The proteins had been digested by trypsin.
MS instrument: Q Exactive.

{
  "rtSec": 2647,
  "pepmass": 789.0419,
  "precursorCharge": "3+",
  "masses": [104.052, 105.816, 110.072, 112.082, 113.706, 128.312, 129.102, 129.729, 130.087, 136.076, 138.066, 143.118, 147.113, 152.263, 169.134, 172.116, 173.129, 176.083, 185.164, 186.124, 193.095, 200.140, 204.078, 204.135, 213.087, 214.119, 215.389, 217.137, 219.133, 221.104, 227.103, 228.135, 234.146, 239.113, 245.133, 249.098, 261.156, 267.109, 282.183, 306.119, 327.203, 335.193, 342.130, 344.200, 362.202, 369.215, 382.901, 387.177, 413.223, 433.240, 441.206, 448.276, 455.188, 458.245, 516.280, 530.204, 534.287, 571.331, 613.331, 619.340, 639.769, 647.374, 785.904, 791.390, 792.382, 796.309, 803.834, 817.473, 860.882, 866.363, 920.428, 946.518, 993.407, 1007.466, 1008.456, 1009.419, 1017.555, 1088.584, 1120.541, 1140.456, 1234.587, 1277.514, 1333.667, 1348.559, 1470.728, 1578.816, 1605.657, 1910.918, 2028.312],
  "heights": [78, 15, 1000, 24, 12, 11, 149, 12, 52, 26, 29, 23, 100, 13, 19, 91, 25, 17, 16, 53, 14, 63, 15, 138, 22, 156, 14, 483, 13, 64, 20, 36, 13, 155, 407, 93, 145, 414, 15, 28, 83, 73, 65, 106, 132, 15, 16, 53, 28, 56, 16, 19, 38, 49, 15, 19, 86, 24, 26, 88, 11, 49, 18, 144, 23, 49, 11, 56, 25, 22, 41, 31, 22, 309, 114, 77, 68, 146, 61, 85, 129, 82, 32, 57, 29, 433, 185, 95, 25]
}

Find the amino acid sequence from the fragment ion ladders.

Neutral mass 2364.104 Da (precursor m/z 789.0419, 3+).

y ladder from the C-terminus, baseline water + proton = 19.018:
y1 147.113: +128.095 = K
y2 204.135: +57.022 = G
y3 261.156: +57.021 = G
y4 362.202: +101.046 = T
y5 433.240: +71.038 = A
y6 534.287: +101.047 = T
y7 647.374: +113.087 = L/I
y9 817.473: +170.099 = a gap that fits A + V, or G + L/I (order open)
y10 946.518: +129.045 = E
y11 1017.555: +71.037 = A
y12 1088.584: +71.029 = A
y 1470.728: +382.144 = a gap, not read here
y 1910.918: +440.190 = a gap, not read here
Mass difference, last y ion to MH+: 454.19 = a gap, not read here

b series from the N-terminal end, starting value H+ (1.007):
b2 267.109: +266.102 = a gap that fits E + H (order open)
b4 455.188: +188.079 = a gap that fits G + M, or S + T (order open)
b 796.309: +341.121 = a gap, not read here
b 1009.419: +213.110 = a gap that fits G + R, or N + V (order open)
b 1140.456: +131.037 = M
b 1277.514: +137.058 = H
b 1348.559: +71.045 = A
b 1605.657: +257.098 = a gap that fits A + W, or C(+57.02) + P, or E + Q (order open)

The complement of y 1470.728 lies 99.08 from b 796.309: V
The complement of y 1470.728 lies 114.03 from b 1009.419: a mass that would fit N, or G + G
The complement of y 817.473 lies 57.01 from b 1605.657: G
The complement of y 647.374 lies 113.09 from b 1605.657: L/I

These singly charged ions give only part of the sequence: [266.102 Da][188.079 Da][341.121 Da]V[114.03 Da]MHAAEGLLTATGGK. L = Leu or Ile.

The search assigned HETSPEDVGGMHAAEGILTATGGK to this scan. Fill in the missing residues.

HE weighs 266.102, for the gap of 266.102.
TS weighs 188.080, for the gap of 188.079.
PED weighs 341.122, for the gap of 341.121.
GG weighs 114.043, for the gap of 114.03.
Whole peptide: calculated 2364.102 Da, measured 2364.104.

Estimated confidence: 99%
Annotated peaks:
imm M: 104.052
imm H: 110.072
y1-H2O: 129.102
y1-NH3: 130.087
y1: 147.113
y2-H2O: 186.124
y2: 204.135
internal VGG: 214.119
internal PE: 227.103
a2: 239.113
b2-H2O: 249.098
y3: 261.156
b2: 267.109
internal PED: 342.130
y4: 362.202
y5: 433.240
b4: 455.188
y6-H2O: 516.280
y6: 534.287
y13^2: 613.331
y7: 647.374
b7: 796.309
y9: 817.473
y10: 946.518
b10: 1009.419
y11: 1017.555
y12: 1088.584
b11: 1140.456
b12: 1277.514
b13: 1348.559
y16: 1470.728
b16: 1605.657
y20: 1910.918
Another precursor seems to contribute: MLVNISEGDGNLTSK (2+), giving y2 234.146, b2 245.133, y3 335.193, b3 344.200, y4 448.276, b4 458.245, y6 619.340, y8 791.390, y9 920.428, y10 1007.466, y11 1120.541, y12 1234.587